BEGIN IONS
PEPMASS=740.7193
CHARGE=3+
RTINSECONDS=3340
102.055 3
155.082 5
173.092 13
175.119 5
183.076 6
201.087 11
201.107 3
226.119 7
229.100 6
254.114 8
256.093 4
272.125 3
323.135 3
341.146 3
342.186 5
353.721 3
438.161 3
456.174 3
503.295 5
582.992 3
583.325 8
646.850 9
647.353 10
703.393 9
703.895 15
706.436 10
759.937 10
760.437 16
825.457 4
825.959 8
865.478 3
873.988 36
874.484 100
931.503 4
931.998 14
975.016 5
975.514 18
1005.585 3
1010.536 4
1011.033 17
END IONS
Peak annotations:
| m/z | ion |
|---|---|
| 102.06 | a1 |
| 173.09 | a2 |
| 175.12 | y1 |
| 183.08 | b2-H2O |
| 201.09 | b2 |
| 201.11 | internal PM-CO |
| 229.10 | internal PM |
| 254.11 | b3-H2O |
| 272.13 | b3 |
| 341.15 | b4-H2O |
| 342.19 | internal PML |
| 353.72 | y5^2 |
| 456.17 | b5-H2O |
| 503.30 | y8^2 |
| 646.85 | y11^2 |
| 647.35 | y11^2 iso1 |
| 703.39 | y12^2 |
| 703.90 | y12^2 iso1 |
| 706.44 | y5 |
| 759.94 | y13^2 |
| 760.44 | y13^2 iso1 |
| 825.46 | y14^2 |
| 865.48 | y15-NH3^2 |
| 873.99 | y15^2 |
| 874.48 | y7-H2O |
| 931.50 | y16^2 |
| 975.02 | y17^2 |
| 1005.59 | y8 |
| 1010.54 | y18^2 |
Top hit: EAASDPMLLATDLADYLVRR - 0.99
Elemental formula: C96H158N26O32S | Monoisotopic mass: 2219.1256 Da | Mass error: +4.7 ppm | Measured neutral mass: 2219.136 Da

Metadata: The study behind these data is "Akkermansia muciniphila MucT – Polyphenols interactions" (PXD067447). organism=Akkermansia muciniphila ATCC BAA-835. Recorded for this sample: strain: MucT (ATCC BAA-835); material: cells; medium: basal medium; treatment: vehicle control; time: 12 h. Digestion protease: trypsin. How were the spectra acquired? On Orbitrap Exploris 480, using HCD.